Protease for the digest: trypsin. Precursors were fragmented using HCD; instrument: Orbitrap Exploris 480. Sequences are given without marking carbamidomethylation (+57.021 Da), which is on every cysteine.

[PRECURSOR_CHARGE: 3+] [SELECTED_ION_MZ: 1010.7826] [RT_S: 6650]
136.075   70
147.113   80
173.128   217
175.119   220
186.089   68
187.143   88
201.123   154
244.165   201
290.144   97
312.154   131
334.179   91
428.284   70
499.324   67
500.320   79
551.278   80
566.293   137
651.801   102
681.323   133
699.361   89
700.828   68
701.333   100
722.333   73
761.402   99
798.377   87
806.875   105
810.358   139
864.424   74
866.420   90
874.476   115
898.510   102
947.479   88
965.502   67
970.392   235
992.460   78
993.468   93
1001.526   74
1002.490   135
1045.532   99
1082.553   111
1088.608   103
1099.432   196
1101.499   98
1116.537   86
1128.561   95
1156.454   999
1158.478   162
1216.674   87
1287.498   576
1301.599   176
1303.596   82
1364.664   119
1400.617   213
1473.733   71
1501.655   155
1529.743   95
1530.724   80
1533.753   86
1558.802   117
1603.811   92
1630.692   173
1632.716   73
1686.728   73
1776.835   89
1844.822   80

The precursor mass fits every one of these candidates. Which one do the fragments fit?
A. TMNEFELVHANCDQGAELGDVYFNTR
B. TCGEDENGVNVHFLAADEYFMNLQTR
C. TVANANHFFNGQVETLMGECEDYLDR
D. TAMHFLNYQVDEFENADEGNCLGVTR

TVANANHFFNGQVETLMGECEDYLDR, choice C. Number of matched b and y ions: 2 for A, 1 for B, 17 for C and 2 for D.

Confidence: 99%
Peaks accounted for:
* 1156.454 = y9
* 1287.498 = y10
* 970.392 = y7
* 175.119 = y1
* 173.128 = a2
* 244.165 = a3
* 1099.432 = y8
* 1301.599 = b12
* 1630.692 = y13
* 1501.655 = y12
* 201.123 = b2
* 810.358 = y6
* 566.293 = y4
* 1002.490 = b9
* 681.323 = y5
* 806.875 = b15-H2O++
* 701.333 = b13++ isotope
* 290.144 = y2
* 1529.743 = b14
* 1116.537 = b10
* 136.075 = imm(Y)
* 700.828 = b13++
* 186.089 = internal AN